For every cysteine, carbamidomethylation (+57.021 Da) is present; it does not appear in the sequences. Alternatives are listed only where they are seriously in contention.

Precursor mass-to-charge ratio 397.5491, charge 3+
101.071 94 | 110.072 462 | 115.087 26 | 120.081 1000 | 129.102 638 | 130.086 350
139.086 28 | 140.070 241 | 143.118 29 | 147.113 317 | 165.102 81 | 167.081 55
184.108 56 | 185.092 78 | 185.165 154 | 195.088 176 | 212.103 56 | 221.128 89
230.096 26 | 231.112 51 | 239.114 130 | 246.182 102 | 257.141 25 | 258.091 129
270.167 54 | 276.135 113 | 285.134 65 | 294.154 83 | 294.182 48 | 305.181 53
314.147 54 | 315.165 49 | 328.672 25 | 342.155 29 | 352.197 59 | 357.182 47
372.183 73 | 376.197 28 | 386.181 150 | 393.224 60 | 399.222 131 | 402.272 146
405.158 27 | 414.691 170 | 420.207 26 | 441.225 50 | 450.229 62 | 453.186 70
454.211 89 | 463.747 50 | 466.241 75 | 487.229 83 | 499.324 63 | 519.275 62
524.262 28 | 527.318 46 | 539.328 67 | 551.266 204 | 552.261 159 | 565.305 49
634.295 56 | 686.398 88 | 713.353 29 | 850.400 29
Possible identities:
#1 QTFQFHGVVK	confident
Mods: none
Chemical formula: C56H83N15O14
Monoisotopic mass: 1189.6244 Da
Error: +0.9 ppm
Source protein: Sulfite reductase [NADPH] subunit beta (cys-4, Q7S8U6)
Position in protein: 1067-1076
Taxon: Neurospora crassa
Order taken from the database: Q1-Q4, G7-V8
Annotation: {"a1": 101.071, "immonium H": 110.072, "immonium F": 120.081, "y1-H2O": 129.102, "y1-NH3": 130.086, "y1": 147.113, "int. HG": 195.088, "b2-H2O": 212.103, "y2": 246.182, "int. FH-CO": 257.141, "y5(2+)": 270.167, "int. FQ": 276.135, "int. FH": 285.134, "int. HGV": 294.154, "int. FHG": 342.155, "b6-H2O(2+)": 386.181, "int. HGVV": 393.224, "y7-NH3(2+)": 399.222, "y4": 402.272, "b7-H2O(2+)": 414.691, "int. FHGV": 441.225, "b4-H2O": 487.229, "y5": 539.328, "b5-H2O": 634.295, "y6": 686.398}

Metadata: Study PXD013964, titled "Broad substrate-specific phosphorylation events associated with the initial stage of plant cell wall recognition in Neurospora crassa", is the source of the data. Species sampled: Neurospora crassa. Recorded for this sample: strain: FGSC 2489; genotype: wild type; medium: Vogel's salts, pre-grown on 2% sucrose; treatment: glucomannodextrins; dose: 2 mM; time: 2 minute. Digestion: trypsin. Mass spectrometer: Q Exactive.